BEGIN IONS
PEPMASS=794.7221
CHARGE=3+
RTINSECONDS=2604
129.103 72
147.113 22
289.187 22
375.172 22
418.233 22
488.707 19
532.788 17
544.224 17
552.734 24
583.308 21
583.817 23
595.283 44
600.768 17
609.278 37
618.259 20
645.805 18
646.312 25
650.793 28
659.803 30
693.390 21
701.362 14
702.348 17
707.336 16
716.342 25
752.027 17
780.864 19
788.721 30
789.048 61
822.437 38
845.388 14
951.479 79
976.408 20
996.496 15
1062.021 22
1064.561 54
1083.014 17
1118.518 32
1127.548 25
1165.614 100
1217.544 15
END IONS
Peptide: KMDQDKDDQITLEEFKEAAK [0.99]
Mods: none | Theoretical neutral mass: 2381.1421 Da | Cleavages seen: 15 of 19 | Taxon: Homo sapiens | Measured neutral mass: 2381.144 Da
Ion assignments: y1-H2O = 129.103, y1 = 147.113, y3 = 289.187, b3 = 375.172, y4 = 418.233, b8^2+ = 488.707, y9^2+ = 532.788, b9-NH3^2+ = 544.224, b9^2+ = 552.734, y10^2+ = 583.308, b10-NH3^2+ = 600.768, b10^2+ = 609.278, b5 = 618.259, b11-H2O^2+ = 650.793, b11^2+ = 659.803, y6 = 693.390, b12-H2O^2+ = 707.336, b12^2+ = 716.342, y19^3+ = 752.027, b13^2+ = 780.864, parent-H2O^3+ = 788.721, parent-NH3^3+ = 789.048, y7 = 822.437, b14^2+ = 845.388, y8 = 951.479, b8 = 976.408, y18^2+ = 1062.021, y9 = 1064.561, b18^2+ = 1083.014, b19^2+ = 1118.518, y19^2+ = 1127.548, y10 = 1165.614, b10 = 1217.544

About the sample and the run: The sample was taken from Homo sapiens. Proteolytic enzyme: trypsin. Precursors were fragmented using HCD.